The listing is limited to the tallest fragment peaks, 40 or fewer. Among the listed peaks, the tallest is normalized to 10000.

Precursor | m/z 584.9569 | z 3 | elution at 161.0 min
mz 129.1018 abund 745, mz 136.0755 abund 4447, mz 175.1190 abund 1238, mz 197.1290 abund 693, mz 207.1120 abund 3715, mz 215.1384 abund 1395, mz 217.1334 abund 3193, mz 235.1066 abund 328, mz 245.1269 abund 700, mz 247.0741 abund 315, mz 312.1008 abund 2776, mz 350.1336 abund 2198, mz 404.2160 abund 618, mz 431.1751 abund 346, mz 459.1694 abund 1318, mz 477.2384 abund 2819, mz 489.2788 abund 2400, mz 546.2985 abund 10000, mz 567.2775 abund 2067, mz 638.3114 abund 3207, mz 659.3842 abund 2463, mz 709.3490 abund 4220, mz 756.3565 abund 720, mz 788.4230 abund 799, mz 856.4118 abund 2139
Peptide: AYDMVLNGTELGGGSIR
Certainty: good, 90%
Other candidates: none found
Formula: C74H121N21O26S | Monoisotopic mass: 1751.8512 Da | Bonds covered: 7 of 16 | Source protein: Aspartate--tRNA(Asp/Asn) ligase (aspS, Q88NJ4) | Position in protein: 474-490 | Protein's organism: Pseudomonas putida | Neutral mass: 1751.849 Da | Order not fixed by the main ion series: A1-Y2, M4-T9, G13-I16
Annotated peaks:
mz,ion
175.1190,y(1)
489.2788,y(5)
546.2985,y(6)
659.3842,y(7)
788.4230,y(8)
235.1066,b(2)
350.1336,b(3)
207.1120,a(2)
247.0741,internal DM
136.0755,imm. Y

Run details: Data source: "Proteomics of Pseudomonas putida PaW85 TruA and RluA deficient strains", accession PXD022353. Origin (species): Pseudomonas putida KT2440. Recorded for this sample: strain: PaW85 (KT2440 isogenic); material: whole cells; genotype: truA deletion; medium: M9 glucose + casamino acids; time: mid-log phase. Proteolysis was carried out with trypsin. Acquisition instrument: LTQ Orbitrap XL.